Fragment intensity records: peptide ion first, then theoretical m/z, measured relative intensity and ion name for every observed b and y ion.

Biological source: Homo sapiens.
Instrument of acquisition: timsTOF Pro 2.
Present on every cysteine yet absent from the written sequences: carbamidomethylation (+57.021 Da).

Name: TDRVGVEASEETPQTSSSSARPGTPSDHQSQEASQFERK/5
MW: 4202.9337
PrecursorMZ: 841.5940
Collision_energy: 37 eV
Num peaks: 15
373.183 25 b3
414.714 47 b8++
522.751 26 b10++
587.273 100 b11++
628.341 9 b6
637.797 46 b12++
737.855 32 y12++
757.384 31 b7
828.421 54 b8
844.392 19 b16++
865.453 39 y7
1044.496 13 b10
1173.538 32 b11
1274.586 26 b12
1371.639 22 b13

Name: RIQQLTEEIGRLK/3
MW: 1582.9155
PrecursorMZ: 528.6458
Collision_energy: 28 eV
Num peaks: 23
270.192 64 b2
293.705 60 y5++
358.227 58 y6++
370.724 50 b6++
398.251 46 b3
422.748 45 y7++
435.246 72 b7++
473.272 63 y8++
473.319 45 y4
526.310 69 b4
529.814 42 y9++
586.404 76 y5
639.394 74 b5
662.870 100 b11++
715.446 41 y6
719.412 44 b12++
740.441 29 b6
844.489 51 y7
869.484 69 b7
945.536 34 y8
998.527 40 b8
1058.620 37 y9
1186.679 17 y10

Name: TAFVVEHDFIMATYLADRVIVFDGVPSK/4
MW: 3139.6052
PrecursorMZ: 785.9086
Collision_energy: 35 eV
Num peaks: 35
331.198 75 y3
419.229 100 b4
424.729 99 y8++
450.217 39 b8++
487.287 34 y5
523.751 45 b9++
580.293 43 b10++
602.314 84 y6
608.856 55 y11++
645.813 78 b11++
681.332 52 b12++
701.888 63 y13++
731.855 50 b13++
749.383 14 y7
758.430 46 y14++
784.399 5 b7
839.962 9 y15++
848.451 82 y8
890.486 70 y16++
899.426 46 b8
926.004 56 y17++
961.535 39 y9
991.524 45 y18++
1041.012 37 b18++
1046.494 74 b9
1048.066 15 y19++
1060.604 10 y10
1147.088 36 b20++
1159.578 21 b10
1196.622 41 b21++
1216.705 31 y11
1247.644 21 y22++
1290.619 43 b11
1361.656 46 b12
1462.703 20 b13

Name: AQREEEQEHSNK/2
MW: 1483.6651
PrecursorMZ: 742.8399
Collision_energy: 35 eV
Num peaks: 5
614.289 50 y5
742.348 100 y6
743.332 94 b6
871.390 43 y7
1338.567 72 b11

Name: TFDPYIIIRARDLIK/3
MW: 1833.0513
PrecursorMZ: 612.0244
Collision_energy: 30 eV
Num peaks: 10
364.150 16 b3
373.281 11 y3
549.361 17 y9++
605.903 13 y10++
687.435 16 y11++
735.961 21 y12++
737.350 2 b6
793.475 100 y13++
844.480 14 b14++
867.009 14 y14++

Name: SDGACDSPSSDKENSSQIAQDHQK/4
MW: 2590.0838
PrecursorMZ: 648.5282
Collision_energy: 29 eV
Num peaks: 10
260.088 73 b3
491.155 92 b5
527.767 73 y9++
571.283 39 y10++
606.182 49 b6
726.353 100 y6
839.437 64 y7
949.946 89 y17++
993.462 70 y18++
1050.975 87 y19++

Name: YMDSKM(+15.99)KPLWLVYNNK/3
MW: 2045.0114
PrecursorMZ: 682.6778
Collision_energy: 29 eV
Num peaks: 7
295.111 18 b2
410.138 22 b3
497.170 38 b4
775.432 35 y12++
818.948 30 y13++
876.461 100 y14++
941.981 35 y15++

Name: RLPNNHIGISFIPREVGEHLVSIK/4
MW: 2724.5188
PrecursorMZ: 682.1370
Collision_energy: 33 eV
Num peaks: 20
347.229 18 y3
366.699 23 b6++
423.241 25 b7++
446.297 20 y4
451.751 15 b8++
481.288 15 b4
551.809 20 b10++
595.331 9 b5
681.886 30 b12++
682.388 100 y12++
696.440 15 y6
732.390 24 b6
812.464 9 y14++
855.981 28 y15++
912.523 12 y16++
941.033 34 y17++
981.573 9 y9
997.575 18 y18++
1015.550 15 b18++
1363.769 5 y12

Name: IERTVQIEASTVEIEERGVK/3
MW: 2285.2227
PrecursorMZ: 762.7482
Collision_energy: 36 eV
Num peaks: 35
359.198 75 y6++
364.208 51 b6++
415.740 100 y7++
420.751 83 b7++
459.304 52 y4
480.261 75 y8++
485.272 76 b8++
520.790 100 b9++
529.796 51 y9++
564.306 79 b10++
580.320 40 y10++
588.346 58 y5
599.351 36 b5
614.830 92 b11++
623.836 76 y11++
717.389 40 y6
723.875 50 y13++
727.410 50 b6
780.417 57 y14++
830.473 60 y7
840.494 29 b7
914.470 49 b16++
959.516 83 y8
969.536 61 b8
1021.032 58 b18++
1040.573 20 b9
1058.584 33 y9
1070.566 52 b19++
1127.605 19 b10
1159.632 27 y10
1228.653 18 b11
1246.664 36 y11
1317.701 28 y12
1327.722 35 b12
1446.743 29 y13

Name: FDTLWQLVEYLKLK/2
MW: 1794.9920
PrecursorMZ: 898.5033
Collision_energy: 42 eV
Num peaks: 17
263.103 10 b2
364.150 93 b3
388.292 45 y3
477.234 49 b4
501.376 32 y4
663.314 40 b5
664.439 65 y5
791.372 28 b6
793.482 52 y6
892.550 100 y7
1003.525 23 b8
1005.634 22 y8
1132.567 35 b9
1133.693 38 y9
1319.772 12 y10
1408.715 27 b11
1649.894 20 b13

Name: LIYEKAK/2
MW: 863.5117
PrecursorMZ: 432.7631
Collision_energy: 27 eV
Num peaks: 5
346.245 19 y3
475.287 13 y4
519.281 14 b4
638.351 100 y5
751.435 19 y6

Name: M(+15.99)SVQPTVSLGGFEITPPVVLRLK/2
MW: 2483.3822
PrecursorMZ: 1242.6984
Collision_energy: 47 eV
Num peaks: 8
416.298 100 y3
529.382 71 y4
559.254 56 b5
759.371 48 b7
921.624 36 y8
1220.598 78 b12
1525.910 69 y14
1638.994 49 y15

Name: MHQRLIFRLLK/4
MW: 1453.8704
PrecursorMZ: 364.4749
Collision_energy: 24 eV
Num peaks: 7
463.755 10 b7++
529.382 100 y4
593.893 71 y9++
666.350 73 b5
676.450 69 y5
789.535 37 y6
902.619 81 y7